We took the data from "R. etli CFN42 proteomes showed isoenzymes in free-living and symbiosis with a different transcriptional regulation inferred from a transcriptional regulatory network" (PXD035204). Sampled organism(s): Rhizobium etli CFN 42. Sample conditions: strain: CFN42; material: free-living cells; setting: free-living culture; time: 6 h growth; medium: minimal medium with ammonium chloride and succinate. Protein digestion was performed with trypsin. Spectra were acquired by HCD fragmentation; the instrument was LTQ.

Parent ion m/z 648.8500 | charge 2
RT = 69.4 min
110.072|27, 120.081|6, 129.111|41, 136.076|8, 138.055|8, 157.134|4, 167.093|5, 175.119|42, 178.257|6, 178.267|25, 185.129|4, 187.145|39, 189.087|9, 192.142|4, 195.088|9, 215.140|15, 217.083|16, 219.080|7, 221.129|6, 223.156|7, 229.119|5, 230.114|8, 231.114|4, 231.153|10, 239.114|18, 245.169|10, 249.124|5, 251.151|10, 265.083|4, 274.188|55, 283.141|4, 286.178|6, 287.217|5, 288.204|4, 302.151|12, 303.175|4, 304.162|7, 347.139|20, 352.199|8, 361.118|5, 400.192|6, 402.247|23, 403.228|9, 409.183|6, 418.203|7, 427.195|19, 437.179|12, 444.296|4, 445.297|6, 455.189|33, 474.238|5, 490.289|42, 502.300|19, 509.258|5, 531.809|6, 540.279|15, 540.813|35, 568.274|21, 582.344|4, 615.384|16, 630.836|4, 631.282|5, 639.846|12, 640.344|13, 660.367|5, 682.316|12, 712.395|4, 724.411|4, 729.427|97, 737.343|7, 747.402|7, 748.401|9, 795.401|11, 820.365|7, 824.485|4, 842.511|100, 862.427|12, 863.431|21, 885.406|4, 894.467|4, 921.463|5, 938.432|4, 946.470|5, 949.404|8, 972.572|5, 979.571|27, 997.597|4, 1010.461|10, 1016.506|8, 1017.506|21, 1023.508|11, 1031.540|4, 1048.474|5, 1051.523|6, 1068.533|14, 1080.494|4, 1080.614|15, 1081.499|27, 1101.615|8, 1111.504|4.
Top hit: SETHLNIVEVR
Confidence: 99%
Other possibilities: none
Mods: none
Formula: C55H93N17O19
Calculated mass: 1295.6834 Da
Mass error: +1.6 ppm
Matched intensity: 55%
Cleavages seen: 9 of 10
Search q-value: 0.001
From protein: Small ribosomal subunit protein uS3 (rpsC, Q2K9L0)
Position in protein: 97-107
Taxon: Rhizobium etli
Precursor neutral mass: 1295.685 Da
Peptide ends: one end was not made by the enzyme
Order taken from the database: S1-E2
Peak assignments:
imm H	110.072
y1	175.119
a2	189.087
b2	217.083
int. HL-CO	223.156
int. VE	229.119
int. TH	239.114
int. HL	251.151
y2	274.188
int. THL	352.199
y3	403.228
a4	427.195
b4-H2O	437.179
b4	455.189
y8++	490.289
y4	502.300
y9-H2O++	531.809
a5	540.279
y9++	540.813
b5	568.274
y5	615.384
precursor-H2O++	639.846
precursor-H2O++ isotope	640.344
b6	682.316
y6-NH3	712.395
y6	729.427
b7	795.401
y7	842.511
b8	894.467
y8	979.571
b9	1023.508
y9	1080.614